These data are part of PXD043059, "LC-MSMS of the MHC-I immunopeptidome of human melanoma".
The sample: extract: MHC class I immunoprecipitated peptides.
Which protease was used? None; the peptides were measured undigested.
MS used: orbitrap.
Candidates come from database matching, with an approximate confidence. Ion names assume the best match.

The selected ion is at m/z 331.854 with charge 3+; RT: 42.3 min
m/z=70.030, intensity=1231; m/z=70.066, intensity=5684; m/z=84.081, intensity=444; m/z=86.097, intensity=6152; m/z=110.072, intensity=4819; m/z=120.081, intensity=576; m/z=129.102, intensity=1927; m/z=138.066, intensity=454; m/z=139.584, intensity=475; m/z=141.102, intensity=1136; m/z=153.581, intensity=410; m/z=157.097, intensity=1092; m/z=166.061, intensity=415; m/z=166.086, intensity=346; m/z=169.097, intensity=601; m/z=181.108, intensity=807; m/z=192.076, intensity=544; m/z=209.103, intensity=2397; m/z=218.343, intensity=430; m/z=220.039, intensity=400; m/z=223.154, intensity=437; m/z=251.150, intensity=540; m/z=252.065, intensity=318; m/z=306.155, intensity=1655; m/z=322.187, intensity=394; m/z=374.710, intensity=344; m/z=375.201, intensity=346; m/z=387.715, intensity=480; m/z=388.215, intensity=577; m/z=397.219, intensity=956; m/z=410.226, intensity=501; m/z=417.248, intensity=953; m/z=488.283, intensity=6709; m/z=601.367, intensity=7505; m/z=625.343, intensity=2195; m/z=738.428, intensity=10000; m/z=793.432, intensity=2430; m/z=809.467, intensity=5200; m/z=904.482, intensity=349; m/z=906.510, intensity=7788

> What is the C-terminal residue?
Leucine or isoleucine (L/I).

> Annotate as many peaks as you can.
70.066,imm P
86.097,imm L/I
110.072,imm H
141.102,internal PA-CO
157.097,a2
169.097,internal PA
181.108,internal AH-CO
209.103,internal AH
223.154,internal HL-CO
251.150,internal HL
306.155,internal PAH
322.187,internal AHL
417.248,y3
488.283,y4
601.367,y5
738.428,y6
809.467,y7
906.510,y8

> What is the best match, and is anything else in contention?
SPAHLAREL (near certain, 99%)

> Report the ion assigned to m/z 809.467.
The signal at m/z 809.467 corresponds to y7, namely the last 7 residues (AHLAREL), charge 1+.

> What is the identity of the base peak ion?
The peak at m/z 738.428 is assigned to y6, which represents the last 6 residues (HLAREL), charge 1+.